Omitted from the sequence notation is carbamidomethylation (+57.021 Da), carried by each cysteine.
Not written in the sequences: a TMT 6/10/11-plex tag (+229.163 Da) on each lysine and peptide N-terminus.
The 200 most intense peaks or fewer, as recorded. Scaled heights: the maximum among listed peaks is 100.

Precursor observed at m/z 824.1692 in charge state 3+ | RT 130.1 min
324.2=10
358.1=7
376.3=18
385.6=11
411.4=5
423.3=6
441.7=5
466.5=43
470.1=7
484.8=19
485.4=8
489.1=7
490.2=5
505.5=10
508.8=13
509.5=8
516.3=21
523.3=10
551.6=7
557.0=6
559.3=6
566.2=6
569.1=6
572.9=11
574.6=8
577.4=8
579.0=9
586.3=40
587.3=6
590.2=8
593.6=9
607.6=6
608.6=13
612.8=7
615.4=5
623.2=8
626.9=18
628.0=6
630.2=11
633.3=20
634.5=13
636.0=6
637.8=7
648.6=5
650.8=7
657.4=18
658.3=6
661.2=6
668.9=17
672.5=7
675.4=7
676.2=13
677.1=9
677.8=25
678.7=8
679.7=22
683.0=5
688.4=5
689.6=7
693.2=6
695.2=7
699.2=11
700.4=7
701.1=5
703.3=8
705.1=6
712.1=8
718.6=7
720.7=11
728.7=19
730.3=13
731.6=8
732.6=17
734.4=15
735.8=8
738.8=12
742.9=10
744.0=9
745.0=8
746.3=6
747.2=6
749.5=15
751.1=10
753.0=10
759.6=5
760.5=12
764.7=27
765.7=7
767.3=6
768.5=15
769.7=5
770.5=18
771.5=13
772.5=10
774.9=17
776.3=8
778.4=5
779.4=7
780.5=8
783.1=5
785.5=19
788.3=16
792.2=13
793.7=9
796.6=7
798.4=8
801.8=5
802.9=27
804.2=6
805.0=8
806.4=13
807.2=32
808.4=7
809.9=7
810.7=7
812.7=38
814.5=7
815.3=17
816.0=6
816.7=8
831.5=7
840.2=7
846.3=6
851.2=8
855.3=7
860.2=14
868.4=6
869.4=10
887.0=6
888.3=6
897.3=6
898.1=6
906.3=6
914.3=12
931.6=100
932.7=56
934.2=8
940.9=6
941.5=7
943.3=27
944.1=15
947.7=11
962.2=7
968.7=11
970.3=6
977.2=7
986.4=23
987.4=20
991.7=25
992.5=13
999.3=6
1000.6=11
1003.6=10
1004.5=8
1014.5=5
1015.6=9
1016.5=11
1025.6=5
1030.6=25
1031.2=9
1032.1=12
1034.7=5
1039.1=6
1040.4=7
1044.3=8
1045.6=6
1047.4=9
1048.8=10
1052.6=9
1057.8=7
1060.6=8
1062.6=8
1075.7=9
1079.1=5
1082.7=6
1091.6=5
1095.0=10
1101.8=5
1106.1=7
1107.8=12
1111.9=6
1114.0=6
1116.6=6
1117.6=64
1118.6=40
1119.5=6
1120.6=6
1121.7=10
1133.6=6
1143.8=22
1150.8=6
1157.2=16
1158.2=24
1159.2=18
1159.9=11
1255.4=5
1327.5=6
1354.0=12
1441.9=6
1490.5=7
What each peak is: y(1) 376.3; y(4) 931.6; y(4)^2+ 466.5; y(5) 1030.6; y(6) 1143.8; y(8) 1354.0; y(9)^2+ 742.9; y(10)^2+ 807.2; y(11)^2+ 851.2; y(13)^2+ 943.3; y(14)^2+ 1000.6; b(3) 586.3; b(4) 657.4; b(7) 986.4; b(8) 1117.6; b(5) or b(12)^2+ 770.5; b(3) isotope 587.3; b(4) isotope 658.3; y(4) isotope 932.7; b(8) isotope 1118.6
Leading candidate: QLDALSEMPILVPTKK
Certainty: almost certain
Lower-ranked matches: n/a
Mods: only the fixed ones | Molecular formula: C104[13C]12H199N22[15N]3O30S | Calculated monoisotopic mass: 2469.4849 Da | Error: +0.4 ppm | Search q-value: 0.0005 | Taxon: Paratrimastix pyriformis

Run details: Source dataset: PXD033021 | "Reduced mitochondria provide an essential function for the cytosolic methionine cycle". The sample is from Paratrimastix pyriformis. Experimental condition: material: cells; tmt channels: differential centrifugation subcellular fractions (LOPIT). The peptides result from digestion with trypsin. Acquisition: CID on Orbitrap Fusion. The fragment scans are low resolution (about ±0.5 m/z).